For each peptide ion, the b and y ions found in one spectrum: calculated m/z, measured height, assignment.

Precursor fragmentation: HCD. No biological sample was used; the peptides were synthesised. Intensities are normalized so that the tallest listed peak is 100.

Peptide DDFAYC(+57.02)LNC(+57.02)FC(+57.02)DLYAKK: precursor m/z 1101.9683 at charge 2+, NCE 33
147.113 (9%) <y1> | 231.061 (17%) <b2> | 275.208 (16%) <y2> | 346.245 (24%) <y3> | 378.130 (100%) <b3> | 449.167 (79%) <b4> | 509.308 (25%) <y4> | 612.230 (19%) <b5> | 622.392 (23%) <y5> | 659.800 (3%) <y10²⁺> |
716.342 (2%) <y11²⁺> | 737.419 (11%) <y6> | 772.261 (9%) <b6> | 796.357 (13%) <y12²⁺> | 877.889 (15%) <y13²⁺> | 885.345 (2%) <b7> | 897.450 (20%) <y7> | 913.407 (5%) <y14²⁺> | 986.941 (5%) <y15²⁺> | 999.388 (1%) <b8> |
1044.518 (19%) <y8> | 1204.549 (25%) <y9> | 1318.592 (51%) <y10> | 1431.676 (27%) <y11> | 1591.707 (25%) <y12> | 1754.770 (6%) <y13>

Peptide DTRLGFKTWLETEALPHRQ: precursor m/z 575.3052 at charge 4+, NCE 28
147.076 (19%) <y1> | 217.082 (12%) <b2> | 269.148 (50%) <y4²⁺> | 325.690 (6%) <y5²⁺> | 361.209 (3%) <y6²⁺> | 440.236 (6%) <y3> | 460.253 (3%) <b8²⁺> | 537.289 (100%) <y4> | 540.775 (9%) <y9²⁺> | 550.282 (6%) <b14³⁺> |
597.317 (12%) <y10²⁺> | 650.373 (6%) <y5> | 674.356 (9%) <b11²⁺> | 690.357 (19%) <b6> | 721.410 (3%) <y6> | 724.880 (6%) <b12²⁺> | 740.881 (6%) <y12²⁺> | 789.402 (22%) <b13²⁺> | 818.452 (9%) <b7> | 824.920 (38%) <b14²⁺> |
881.462 (9%) <b15²⁺>

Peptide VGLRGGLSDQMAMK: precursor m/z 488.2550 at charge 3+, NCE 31
147.113 (28%) <y1> | 157.097 (5%) <b2> | 278.153 (17%) <y2> | 327.208 (2%) <b7²⁺> | 349.190 (14%) <y3> | 405.678 (1%) <y7²⁺> | 428.238 (4%) <b9²⁺> | 480.231 (13%) <y4> | 492.267 (3%) <b10²⁺> | 540.325 (10%) <b6> |
597.292 (2%) <y11²⁺> | 608.289 (11%) <y5> | 653.409 (18%) <b7> | 653.834 (13%) <y12²⁺> | 682.345 (100%) <y13²⁺> | 723.316 (10%) <y6> | 740.441 (4%) <b8> | 810.348 (13%) <y7> | 855.468 (6%) <b9> | 983.527 (4%) <b10>

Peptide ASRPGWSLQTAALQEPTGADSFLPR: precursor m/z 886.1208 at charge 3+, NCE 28
175.119 (3%) <y1> | 272.172 (14%) <y2> | 315.178 (7%) <b3> | 385.256 (4%) <y3> | 469.252 (1%) <b5> | 482.248 (1%) <y9²⁺> | 492.257 (3%) <b9²⁺> | 530.775 (23%) <y10²⁺> | 532.324 (2%) <y4> | 542.780 (7%) <b10²⁺> |
578.299 (15%) <b11²⁺> | 595.296 (1%) <y11²⁺> | 613.817 (27%) <b12²⁺> | 619.356 (16%) <y5> | 655.331 (6%) <b6> | 670.359 (8%) <b13²⁺> | 734.383 (13%) <y6> | 742.363 (5%) <b7> | 798.910 (7%) <b15²⁺> | 805.420 (4%) <y7> |
837.428 (2%) <y16²⁺> | 855.447 (7%) <b8> | 862.442 (14%) <y8> | 926.471 (2%) <b18²⁺> | 963.489 (9%) <y9> | 983.506 (8%) <b9> | 1060.542 (100%) <y10> | 1084.553 (5%) <b10> | 1155.591 (10%) <b11> | 1189.585 (24%) <y11> |
1226.628 (22%) <b12> | 1317.643 (15%) <y12> | 1339.712 (15%) <b13> | 1430.727 (4%) <y13> | 1467.770 (6%) <b14> | 1501.765 (3%) <y14> | 1596.813 (11%) <b15>

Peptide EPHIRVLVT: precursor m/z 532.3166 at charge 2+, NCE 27
110.071 (2%) <imm(H)> | 120.066 (12%) <y1> | 219.134 (11%) <y2> | 227.103 (2%) <b2> | 364.162 (3%) <b3> | 419.269 (100%) <y7²⁺> | 423.253 (7%) <b7²⁺> | 467.795 (26%) <y8²⁺> | 472.787 (15%) <b8²⁺> | 587.388 (14%) <y5> |
700.472 (12%) <y6> | 732.415 (1%) <b6> | 837.531 (10%) <y7> | 845.499 (4%) <b7> | 944.568 (3%) <b8>

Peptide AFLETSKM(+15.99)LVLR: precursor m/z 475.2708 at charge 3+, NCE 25
175.119 (2%) <y1> | 219.113 (20%) <b2> | 288.203 (3%) <y2> | 332.197 (3%) <b3> | 387.271 (3%) <y3> | 388.247 (1%) <y6²⁺> | 431.763 (3%) <y7²⁺> | 482.286 (17%) <y8²⁺> | 500.355 (2%) <y4> | 546.808 (31%) <y9²⁺> |
603.350 (100%) <y10²⁺> | 647.391 (3%) <y5> | 676.884 (12%) <y11²⁺> | 963.566 (2%) <y8>